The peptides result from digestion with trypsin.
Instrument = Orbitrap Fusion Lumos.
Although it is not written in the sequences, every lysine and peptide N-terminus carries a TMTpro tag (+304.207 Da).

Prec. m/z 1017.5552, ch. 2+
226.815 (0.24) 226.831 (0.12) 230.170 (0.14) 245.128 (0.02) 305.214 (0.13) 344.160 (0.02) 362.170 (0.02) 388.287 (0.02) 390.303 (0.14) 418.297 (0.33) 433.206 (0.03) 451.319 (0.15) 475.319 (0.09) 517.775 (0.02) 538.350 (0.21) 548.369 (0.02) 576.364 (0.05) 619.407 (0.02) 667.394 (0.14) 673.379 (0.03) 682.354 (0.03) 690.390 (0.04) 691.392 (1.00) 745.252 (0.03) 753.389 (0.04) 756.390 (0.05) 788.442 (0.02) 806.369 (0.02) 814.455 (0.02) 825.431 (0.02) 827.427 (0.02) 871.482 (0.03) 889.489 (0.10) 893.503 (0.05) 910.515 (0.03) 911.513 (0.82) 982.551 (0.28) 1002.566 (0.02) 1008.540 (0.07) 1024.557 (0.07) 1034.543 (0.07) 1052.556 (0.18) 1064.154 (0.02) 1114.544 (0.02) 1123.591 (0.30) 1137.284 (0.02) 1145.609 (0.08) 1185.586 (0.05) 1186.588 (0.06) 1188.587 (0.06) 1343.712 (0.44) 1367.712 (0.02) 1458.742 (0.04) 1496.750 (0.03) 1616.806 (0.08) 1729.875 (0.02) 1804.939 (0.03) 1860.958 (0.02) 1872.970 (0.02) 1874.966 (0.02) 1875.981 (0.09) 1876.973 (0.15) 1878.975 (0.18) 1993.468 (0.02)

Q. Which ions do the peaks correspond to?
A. y1 451.319 | y2 538.350 | y3 667.394 | y4 814.455 | y5 911.513 | y6 982.551 | y7 1145.609 | y9 1343.712 | y10 1458.742 | y12 1616.806 | b1 418.297 | b2 475.319 | b3 576.364 | b4 691.392 | b5 788.442 | b6 889.489 | b7 1052.556 | b8 1123.591 | b10 1367.712 | b11 1496.750 | y5-H2O 893.503 | b4-H2O 673.379 | b6-H2O 871.482 | b7-H2O 1034.543 | a1 390.303 | a3 548.369 | a7 1024.557 | parent-H2O++ 1008.540 | int(PF) 245.128 | int(PTY-H2O) 344.160 | int(PTY) 362.170 | int(PTYA) 433.206 | tag ion 305.214

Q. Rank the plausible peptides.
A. IGTDPTYAPFESK
Reliability: very strong
Could also be: n/a

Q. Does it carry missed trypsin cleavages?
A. None.

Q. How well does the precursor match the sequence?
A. With a calculated m/z of 1017.5556, the error comes to -0.4 ppm.